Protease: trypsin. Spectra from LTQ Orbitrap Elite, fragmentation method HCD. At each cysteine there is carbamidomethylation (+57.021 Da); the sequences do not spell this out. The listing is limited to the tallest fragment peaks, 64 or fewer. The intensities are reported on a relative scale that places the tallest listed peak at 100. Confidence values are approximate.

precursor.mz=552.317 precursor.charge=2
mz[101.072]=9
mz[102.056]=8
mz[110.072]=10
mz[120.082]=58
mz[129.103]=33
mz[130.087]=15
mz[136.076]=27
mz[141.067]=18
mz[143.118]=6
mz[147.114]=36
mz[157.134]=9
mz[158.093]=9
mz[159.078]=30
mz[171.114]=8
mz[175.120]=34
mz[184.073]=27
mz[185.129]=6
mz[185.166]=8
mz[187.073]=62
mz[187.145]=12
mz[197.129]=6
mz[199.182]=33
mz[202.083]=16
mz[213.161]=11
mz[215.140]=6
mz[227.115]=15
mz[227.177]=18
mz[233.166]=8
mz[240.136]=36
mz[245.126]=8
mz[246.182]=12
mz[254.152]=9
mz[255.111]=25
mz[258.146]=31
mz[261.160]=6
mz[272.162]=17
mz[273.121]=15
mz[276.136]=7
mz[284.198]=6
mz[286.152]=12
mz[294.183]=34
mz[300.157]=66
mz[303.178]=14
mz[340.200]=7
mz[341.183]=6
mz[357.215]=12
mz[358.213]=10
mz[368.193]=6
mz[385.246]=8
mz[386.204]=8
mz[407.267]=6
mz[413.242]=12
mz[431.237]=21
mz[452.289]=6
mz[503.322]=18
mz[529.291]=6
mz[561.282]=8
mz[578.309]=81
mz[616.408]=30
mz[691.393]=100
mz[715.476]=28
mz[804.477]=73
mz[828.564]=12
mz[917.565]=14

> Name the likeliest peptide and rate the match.
GEILLFQQR [99%]

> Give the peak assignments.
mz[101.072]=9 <Q immonium>
mz[102.056]=8 <E immonium>
mz[110.072]=10 <?>
mz[120.082]=58 <F immonium>
mz[129.103]=33 <?>
mz[130.087]=15 <?>
mz[136.076]=27 <?>
mz[141.067]=18 <?>
mz[143.118]=6 <?>
mz[147.114]=36 <?>
mz[157.134]=9 <?>
mz[158.093]=9 <y1-NH3>
mz[159.078]=30 <a2>
mz[171.114]=8 <?>
mz[175.120]=34 <y1>
mz[184.073]=27 <?>
mz[185.129]=6 <?>
mz[185.166]=8 <?>
mz[187.073]=62 <b2>
mz[187.145]=12 <?>
mz[197.129]=6 <?>
mz[199.182]=33 <internal IL-CO>
mz[202.083]=16 <?>
mz[213.161]=11 <?>
mz[215.140]=6 <?>
mz[227.115]=15 <?>
mz[227.177]=18 <internal IL>
mz[233.166]=8 <internal LF-CO>
mz[240.136]=36 <?>
mz[245.126]=8 <?>
mz[246.182]=12 <?>
mz[254.152]=9 <?>
mz[255.111]=25 <?>
mz[258.146]=31 <?>
mz[261.160]=6 <internal LF>
mz[272.162]=17 <a3>
mz[273.121]=15 <?>
mz[276.136]=7 <internal FQ>
mz[284.198]=6 <?>
mz[286.152]=12 <y2-NH3>
mz[294.183]=34 <?>
mz[300.157]=66 <b3>
mz[303.178]=14 <y2>
mz[340.200]=7 <?>
mz[341.183]=6 <?>
mz[357.215]=12 <?>
mz[358.213]=10 <?>
mz[368.193]=6 <?>
mz[385.246]=8 <a4>
mz[386.204]=8 <?>
mz[407.267]=6 <?>
mz[413.242]=12 <b4>
mz[431.237]=21 <y3>
mz[452.289]=6 <?>
mz[503.322]=18 <?>
mz[529.291]=6 <?>
mz[561.282]=8 <y4-NH3>
mz[578.309]=81 <y4>
mz[616.408]=30 <?>
mz[691.393]=100 <y5>
mz[715.476]=28 <?>
mz[804.477]=73 <y6>
mz[828.564]=12 <?>
mz[917.565]=14 <y7>
Likely co-fragmented peptide: GGSALVLGSIVK (2+, m/z 550.84): 147.114 [y1], 202.083 [b3], 246.182 [y2], 273.121 [b4], 386.204 [b5], 503.322 [y5], 616.408 [y6], 715.476 [y7], 828.564 [y8]